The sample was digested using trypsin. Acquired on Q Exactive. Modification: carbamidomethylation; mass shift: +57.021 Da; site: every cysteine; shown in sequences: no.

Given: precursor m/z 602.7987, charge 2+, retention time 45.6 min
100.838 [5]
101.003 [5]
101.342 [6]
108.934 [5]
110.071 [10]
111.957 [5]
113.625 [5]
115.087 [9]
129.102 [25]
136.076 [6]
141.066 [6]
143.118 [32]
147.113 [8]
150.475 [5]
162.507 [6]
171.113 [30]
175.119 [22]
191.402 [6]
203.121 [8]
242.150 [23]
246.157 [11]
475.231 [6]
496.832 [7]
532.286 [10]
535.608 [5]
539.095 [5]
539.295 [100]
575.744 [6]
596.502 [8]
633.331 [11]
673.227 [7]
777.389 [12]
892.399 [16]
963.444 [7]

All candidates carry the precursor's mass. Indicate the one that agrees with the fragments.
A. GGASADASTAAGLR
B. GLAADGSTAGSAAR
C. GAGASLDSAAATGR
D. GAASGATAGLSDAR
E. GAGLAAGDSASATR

B; GLAADGSTAGSAAR.

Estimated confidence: 99%
Interpreted peaks: 143.118 = a2 | 171.113 = b2 | 242.150 = b3 | 175.119 = y1 | 892.399 = y10 | 777.389 = y9 | 246.157 = y2 | 633.331 = y7 | 532.286 = y6 | 963.444 = y11